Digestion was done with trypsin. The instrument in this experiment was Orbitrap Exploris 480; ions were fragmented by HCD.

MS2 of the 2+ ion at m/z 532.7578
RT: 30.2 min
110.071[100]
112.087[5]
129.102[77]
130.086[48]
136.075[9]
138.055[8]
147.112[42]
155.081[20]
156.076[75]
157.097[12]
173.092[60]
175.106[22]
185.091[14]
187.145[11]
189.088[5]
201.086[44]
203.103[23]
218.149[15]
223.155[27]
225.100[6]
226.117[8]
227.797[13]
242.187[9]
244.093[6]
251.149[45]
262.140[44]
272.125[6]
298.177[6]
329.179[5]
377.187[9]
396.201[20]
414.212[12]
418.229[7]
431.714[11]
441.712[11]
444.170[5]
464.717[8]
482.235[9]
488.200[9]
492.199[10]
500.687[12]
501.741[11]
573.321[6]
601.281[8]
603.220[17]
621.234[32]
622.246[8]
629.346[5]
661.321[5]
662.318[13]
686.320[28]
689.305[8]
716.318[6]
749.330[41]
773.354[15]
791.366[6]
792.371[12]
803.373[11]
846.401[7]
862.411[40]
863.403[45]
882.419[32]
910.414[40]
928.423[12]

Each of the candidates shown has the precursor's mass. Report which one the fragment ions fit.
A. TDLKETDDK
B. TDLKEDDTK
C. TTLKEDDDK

(C)

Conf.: confident, 99%
Fragment assignments:
  147.112 y1
  262.140 y2
  492.199 y4
  621.234 y5
  749.330 y6
  862.411 y7
  431.714 y7++
  482.235 y8++
  203.103 b2
  573.321 b5
  803.373 b7
  129.102 y1-H2O
  130.086 y1-NH3
  603.220 y5-H2O
  185.091 b2-H2O
  298.177 b3-H2O
  175.106 a2
  488.200 int KEDD